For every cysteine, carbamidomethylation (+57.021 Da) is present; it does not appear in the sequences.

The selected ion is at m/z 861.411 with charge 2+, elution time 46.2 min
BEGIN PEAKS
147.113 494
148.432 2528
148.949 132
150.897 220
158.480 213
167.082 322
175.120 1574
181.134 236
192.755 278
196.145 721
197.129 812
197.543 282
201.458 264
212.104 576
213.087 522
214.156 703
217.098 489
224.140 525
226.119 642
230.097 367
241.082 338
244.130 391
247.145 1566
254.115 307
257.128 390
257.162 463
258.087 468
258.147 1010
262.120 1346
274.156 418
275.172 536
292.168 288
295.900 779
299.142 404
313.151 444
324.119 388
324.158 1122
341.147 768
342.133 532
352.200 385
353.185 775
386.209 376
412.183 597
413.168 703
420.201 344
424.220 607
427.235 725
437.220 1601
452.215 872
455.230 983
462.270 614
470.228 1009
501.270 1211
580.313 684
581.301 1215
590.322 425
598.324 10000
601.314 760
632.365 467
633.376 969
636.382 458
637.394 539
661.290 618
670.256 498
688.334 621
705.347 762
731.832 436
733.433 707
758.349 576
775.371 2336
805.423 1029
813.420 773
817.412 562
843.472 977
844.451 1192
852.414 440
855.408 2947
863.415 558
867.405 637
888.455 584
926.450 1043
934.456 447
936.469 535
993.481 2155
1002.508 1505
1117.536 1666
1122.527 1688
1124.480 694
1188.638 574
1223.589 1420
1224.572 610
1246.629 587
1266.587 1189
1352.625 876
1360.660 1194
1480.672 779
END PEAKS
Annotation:
* 993.481 = y9
* 1122.527 = y10
* 175.120 = y1
* 1223.589 = y11
* 805.423 = y7
* 1352.625 = y12
* 1480.672 = y13
* 353.185 = b3-NH3
* 214.156 = a2
* 462.270 = y4
* 936.469 = y8
* 224.140 = b2-H2O
* 852.414 = precursor-H2O++
* 731.832 = y13-H2O++
* 590.322 = y5
* 352.200 = b3-H2O
Peptide matches: {"QLQETEGMSQQSVTR": "firm, 99%"}
Molecular formula: C68H116N22O28S | Order not shown by the fragments: Q1-L2, S9-Q10, S12-T14
Looks chimeric with: FNVDKDNISSPSQGGR [z=2] - b2 262.120, y8 775.371, y9 888.455, y10 1002.508, y11 1117.536, y13 1360.660

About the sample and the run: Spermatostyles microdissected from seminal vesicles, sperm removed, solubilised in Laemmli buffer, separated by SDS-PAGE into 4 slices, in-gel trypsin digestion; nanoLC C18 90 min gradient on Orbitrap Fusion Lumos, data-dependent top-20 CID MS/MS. Recorded for this sample: organism: Cuerna striata; material: spermatostyles (pooled from several males); extract: SDS-PAGE gel slice, in-gel tryptic digest; fraction: gel slice 2. Digest: trypsin. MS/MS acquired on Orbitrap Fusion Lumos.